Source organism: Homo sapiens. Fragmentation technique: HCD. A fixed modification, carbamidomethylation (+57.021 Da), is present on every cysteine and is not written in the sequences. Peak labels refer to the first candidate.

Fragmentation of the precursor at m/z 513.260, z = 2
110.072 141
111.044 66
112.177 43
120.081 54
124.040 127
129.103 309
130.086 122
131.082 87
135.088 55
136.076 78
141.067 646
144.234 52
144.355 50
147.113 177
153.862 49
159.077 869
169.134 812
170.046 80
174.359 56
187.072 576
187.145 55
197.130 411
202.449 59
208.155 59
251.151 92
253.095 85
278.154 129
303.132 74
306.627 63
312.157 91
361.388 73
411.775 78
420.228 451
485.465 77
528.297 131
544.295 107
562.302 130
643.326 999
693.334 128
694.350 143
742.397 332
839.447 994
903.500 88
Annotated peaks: 147.113 is y1 | 278.154 is y2 | 528.297 is y4 | 643.326 is y5 | 742.397 is y6 | 839.447 is y7 | 420.228 is y7 2+ | 187.072 is b2 | 129.103 is y1-H2O | 130.086 is y1-NH3 | 159.077 is a2 | 169.134 is int PV-CO | 197.130 is int PV | 251.151 is int LH | 312.157 is int PVD | 562.302 is int PVDLH | 110.072 is immonium H
Call: GEPVDLHMK
Chance of being right: 0.99
Mods: none | Monoisotopic mass: 1024.5012 Da | Matched intensity: 73% | Bonds covered: 6 of 8 | Species: Homo sapiens